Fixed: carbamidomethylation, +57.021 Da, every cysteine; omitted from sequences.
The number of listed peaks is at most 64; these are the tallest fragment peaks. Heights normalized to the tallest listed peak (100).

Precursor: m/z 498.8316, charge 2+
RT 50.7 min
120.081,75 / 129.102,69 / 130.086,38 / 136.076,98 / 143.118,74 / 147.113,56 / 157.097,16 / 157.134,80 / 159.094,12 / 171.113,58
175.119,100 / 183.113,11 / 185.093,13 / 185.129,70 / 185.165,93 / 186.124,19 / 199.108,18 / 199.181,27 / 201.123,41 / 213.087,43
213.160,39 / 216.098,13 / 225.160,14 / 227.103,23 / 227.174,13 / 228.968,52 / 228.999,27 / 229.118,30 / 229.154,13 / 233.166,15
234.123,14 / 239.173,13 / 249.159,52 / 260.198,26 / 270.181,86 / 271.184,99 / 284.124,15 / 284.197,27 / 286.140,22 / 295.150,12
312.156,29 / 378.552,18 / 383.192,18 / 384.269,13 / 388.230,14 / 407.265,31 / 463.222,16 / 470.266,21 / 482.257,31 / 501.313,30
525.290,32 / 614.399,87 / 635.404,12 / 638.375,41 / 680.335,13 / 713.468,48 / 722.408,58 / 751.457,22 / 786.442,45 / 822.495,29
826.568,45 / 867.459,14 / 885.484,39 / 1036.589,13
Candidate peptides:
1. AVLVLVQVR (98%)
Modifications: none
Molecular formula: C46H85N13O11
Precursor error: -0.5 ppm
Explained intensity: 18%
Bonds covered: 5 of 8
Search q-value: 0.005
Observed mass: 995.649 Da
Fragment ions:
120.081,75 = unknown / 129.102,69 = unknown / 130.086,38 = unknown / 136.076,98 = unknown / 143.118,74 = a2 / 147.113,56 = unknown / 157.097,16 = unknown / 157.134,80 = unknown / 159.094,12 = unknown / 171.113,58 = b2
175.119,100 = y1 / 183.113,11 = unknown / 185.093,13 = unknown / 185.129,70 = unknown / 185.165,93 = unknown / 186.124,19 = unknown / 199.108,18 = unknown / 199.181,27 = unknown / 201.123,41 = unknown / 213.087,43 = unknown
213.160,39 = unknown / 216.098,13 = unknown / 225.160,14 = unknown / 227.103,23 = unknown / 227.174,13 = unknown / 228.968,52 = unknown / 228.999,27 = unknown / 229.118,30 = unknown / 229.154,13 = unknown / 233.166,15 = unknown
234.123,14 = unknown / 239.173,13 = unknown / 249.159,52 = unknown / 260.198,26 = unknown / 270.181,86 = unknown / 271.184,99 = unknown / 284.124,15 = unknown / 284.197,27 = b3 / 286.140,22 = unknown / 295.150,12 = unknown
312.156,29 = unknown / 378.552,18 = unknown / 383.192,18 = unknown / 384.269,13 = unknown / 388.230,14 = unknown / 407.265,31 = unknown / 463.222,16 = unknown / 470.266,21 = unknown / 482.257,31 = unknown / 501.313,30 = y4
525.290,32 = unknown / 614.399,87 = y5 / 635.404,12 = unknown / 638.375,41 = unknown / 680.335,13 = unknown / 713.468,48 = y6 / 722.408,58 = unknown / 751.457,22 = unknown / 786.442,45 = unknown / 822.495,29 = unknown
826.568,45 = unknown / 867.459,14 = unknown / 885.484,39 = unknown / 1036.589,13 = unknown

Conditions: Experimental condition: organism: Metallosphaera javensis; material: whole cells; treatment: none (host monoculture). Digestion was done with trypsin. Spectra were acquired by HCD fragmentation; the instrument was Orbitrap Exploris 480.